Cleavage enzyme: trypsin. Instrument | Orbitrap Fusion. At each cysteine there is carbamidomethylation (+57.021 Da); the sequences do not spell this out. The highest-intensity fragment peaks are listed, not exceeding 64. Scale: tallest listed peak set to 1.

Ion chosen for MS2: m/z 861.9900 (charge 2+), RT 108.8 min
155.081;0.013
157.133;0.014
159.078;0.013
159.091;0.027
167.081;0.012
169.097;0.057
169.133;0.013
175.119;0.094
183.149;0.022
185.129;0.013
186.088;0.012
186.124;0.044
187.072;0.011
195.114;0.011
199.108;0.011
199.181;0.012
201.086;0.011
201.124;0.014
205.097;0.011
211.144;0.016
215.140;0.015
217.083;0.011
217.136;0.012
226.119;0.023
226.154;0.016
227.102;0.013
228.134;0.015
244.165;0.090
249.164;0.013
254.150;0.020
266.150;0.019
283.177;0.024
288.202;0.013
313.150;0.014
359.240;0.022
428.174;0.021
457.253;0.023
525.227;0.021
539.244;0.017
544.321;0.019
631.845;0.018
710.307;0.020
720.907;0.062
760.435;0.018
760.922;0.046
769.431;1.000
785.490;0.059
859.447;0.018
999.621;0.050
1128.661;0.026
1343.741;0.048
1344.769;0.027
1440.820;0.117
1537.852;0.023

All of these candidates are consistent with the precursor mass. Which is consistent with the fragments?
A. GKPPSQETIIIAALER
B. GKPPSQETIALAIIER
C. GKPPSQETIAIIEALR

GKPPSQETIAIIEALR, listed as C. Compare the matched b and y ions: 11 for A, 11 for B and 13 for C.

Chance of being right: 99%
Annotated peaks:
y14²⁺ 769.431
y13 1440.820
y1 175.119
y13²⁺ 720.907
y7 785.490
b2-NH3 169.097
y9 999.621
y12 1343.741
y14-NH3²⁺ 760.922
b2 186.124
y10 1128.661
b3 283.177
y14 1537.852
y3 359.240
b3-NH3 266.150
y14-H2O²⁺ 760.435
int PPSQE 539.244
int KP 226.154
int TI 215.140
int PSQ 313.150
int IA-CO 157.133
int IA 185.129
y2 288.202
int PP 195.114
int EA 201.086